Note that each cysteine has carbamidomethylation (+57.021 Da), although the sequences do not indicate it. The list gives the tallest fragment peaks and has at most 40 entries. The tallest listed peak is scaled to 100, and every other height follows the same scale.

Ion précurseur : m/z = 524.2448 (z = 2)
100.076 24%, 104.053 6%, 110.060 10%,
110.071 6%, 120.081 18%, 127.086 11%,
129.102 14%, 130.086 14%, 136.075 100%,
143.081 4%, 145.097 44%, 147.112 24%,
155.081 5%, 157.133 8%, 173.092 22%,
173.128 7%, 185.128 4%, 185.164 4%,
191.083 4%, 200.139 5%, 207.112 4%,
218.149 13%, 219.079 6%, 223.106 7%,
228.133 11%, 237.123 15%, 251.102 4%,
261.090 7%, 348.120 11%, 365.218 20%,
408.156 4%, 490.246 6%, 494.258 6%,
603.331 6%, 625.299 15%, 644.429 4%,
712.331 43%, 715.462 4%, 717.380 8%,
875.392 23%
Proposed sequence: ATYSMEFAK (confidence 99%)
Modified residues: none | Calculated monoisotopic mass: 1046.4743 Da | Precursor mass error: +0.7 ppm | Matched intensity: 75% | Cleavages seen: 7 of 8 | Measured neutral mass: 1046.475 Da | Order not shown by the fragments: A1-T2
Peak identities: 147.11 y1, 218.15 y2, 365.22 y3, 494.26 y4, 625.30 y5, 712.33 y6, 875.39 y7, 173.09 b2, 129.10 y1-H2O, 130.09 y1-NH3, 200.14 y2-H2O, 155.08 b2-H2O, 145.10 a2, 191.08 internal SM-CO, 219.08 internal SM, 223.11 internal YS-CO, 251.10 internal YS, 261.09 internal ME, 348.12 internal SME, 408.16 internal MEF, 104.05 immonium M, 120.08 immonium F, 136.08 immonium Y

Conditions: Cleavage enzyme: trypsin. For these measurements the instrument was Q Exactive. Multiply charged fragments may be listed at their singly charged m/z, since the data were charge-deconvoluted.